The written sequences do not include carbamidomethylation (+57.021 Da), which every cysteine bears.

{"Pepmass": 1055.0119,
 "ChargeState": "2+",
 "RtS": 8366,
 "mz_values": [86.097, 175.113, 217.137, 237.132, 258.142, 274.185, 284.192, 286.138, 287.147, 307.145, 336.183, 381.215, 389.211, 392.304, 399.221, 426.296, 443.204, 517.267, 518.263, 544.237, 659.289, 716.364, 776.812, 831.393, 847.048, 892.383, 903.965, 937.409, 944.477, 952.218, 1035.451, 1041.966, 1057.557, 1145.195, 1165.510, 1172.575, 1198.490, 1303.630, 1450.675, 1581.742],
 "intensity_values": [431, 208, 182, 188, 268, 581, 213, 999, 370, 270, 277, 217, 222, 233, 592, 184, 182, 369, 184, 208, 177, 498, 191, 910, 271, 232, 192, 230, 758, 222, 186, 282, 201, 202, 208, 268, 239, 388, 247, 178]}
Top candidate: DGLIMEFMDILDQAQDVR (90%)
Modifications: none
Chemical formula: C90H145N23O31S2
Explained intensity: 61%
Bonds covered: 12 of 17
From protein: A-type ATP synthase subunit D (atpD, I3R1D4)
Protein positions: 34-51
Species: Haloferax mediterranei
Neutral mass: 2108.009 Da
Stretches of unproven order: D1-L3, M5-E6, Q13-A14, V17-R18
Matched peaks: 286.138 b3 | 831.393 y7 | 944.477 y8 | 399.221 b4 | 274.185 y2 | 716.364 y6 | 86.097 immonium L/I | 1303.630 y11 | 517.267 y4 | 258.142 a3 | 1172.575 y10 | 1450.675 y12 | 937.409 b8 | 389.211 y3 | 381.215 b4-H2O | 1165.510 b10 | 1057.557 y9 | 659.289 b6

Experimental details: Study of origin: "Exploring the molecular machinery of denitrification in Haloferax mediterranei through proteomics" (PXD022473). Source organism: Haloferax mediterranei ATCC 33500. Membrane pellet solubilised with Triton X-100, enriched by DEAE-Sepharose then Q-Sepharose; TCA precipitation, reduction, alkylation, trypsin in-solution digestion, C18 desalting; Agilent 1290 LC with AdvanceBio peptide mapping column, 6550 QTOF, positive ESI, Auto MS/MS top 20. Sample conditions: strain: R-4 (ATCC 33500); material: membrane fraction (detergent micelles); genotype: wild type; treatment: anaerobic with 50 mM nitrate (denitrifying); time: 6 days anaerobic incubation; medium: 20% salt water with 0.5% yeast extract; extract: Triton X-100 solubilised membrane proteins; method: reversed-phase peptide LC, positive ESI QTOF, Auto MS/MS. Protein digestion was performed with trypsin. These are CID spectra.